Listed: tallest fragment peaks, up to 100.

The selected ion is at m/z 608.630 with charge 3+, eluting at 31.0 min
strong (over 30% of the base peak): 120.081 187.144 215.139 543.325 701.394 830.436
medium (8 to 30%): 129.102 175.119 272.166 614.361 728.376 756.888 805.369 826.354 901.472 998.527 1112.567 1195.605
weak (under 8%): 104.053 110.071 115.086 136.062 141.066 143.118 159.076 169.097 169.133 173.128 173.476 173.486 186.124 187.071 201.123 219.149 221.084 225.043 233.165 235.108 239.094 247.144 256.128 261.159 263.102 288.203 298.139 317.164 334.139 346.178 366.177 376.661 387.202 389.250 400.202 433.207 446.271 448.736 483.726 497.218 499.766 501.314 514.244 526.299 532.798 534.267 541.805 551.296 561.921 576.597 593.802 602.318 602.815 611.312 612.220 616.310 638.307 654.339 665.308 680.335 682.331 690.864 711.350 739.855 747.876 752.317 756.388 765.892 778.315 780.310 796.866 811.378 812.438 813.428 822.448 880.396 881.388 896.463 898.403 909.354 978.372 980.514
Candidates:
* TLMGKT(+79.97)NPAESAPGTIR | high
Chemical formula: C73H127N22O28PS
Share of listed intensity explained: 69%
Protein match: Nucleoside diphosphate kinase (ndk, A0A9E6ZJF5)
Neutral mass: 1822.868 Da
Order not shown by the fragments: T1-L2, G4-T6
Interpreted peaks:
imm M: 104.05
internal SA-H2O: 141.07
internal SA: 159.08
internal PA: 169.10
y1: 175.12
y3-H2O^2: 186.12
a2: 187.14
b2: 215.14
internal SAP: 256.13
y5^2: 272.17
y2: 288.20
internal PAE: 298.14
internal MGK: 317.16
b3: 346.18
y3: 389.25
y4: 446.27
b9-H3PO4^2: 448.74
y10^2: 499.77
y5-NH3: 526.30
y5: 543.33
y6: 614.36
y14-H3PO4^2: 690.86
y7: 701.39
b7-H3PO4: 728.38
y14^2: 739.86
y15-H3PO4^2: 756.39
y15-H3PO4^2 M+1: 756.89
y15-NH3^2: 796.87
y15^2: 805.37
b7: 826.35
y8: 830.44
b9-H3PO4: 896.46
y9: 901.47
y10-H2O: 980.51
y10: 998.53
y11: 1112.57
y12-H3PO4: 1195.61

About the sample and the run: The analysed material came from Alicyclobacillus acidoterrestris. The sample: material: cells; medium: AAM medium. Digest: trypsin. Acquired on Q Exactive HF with HCD.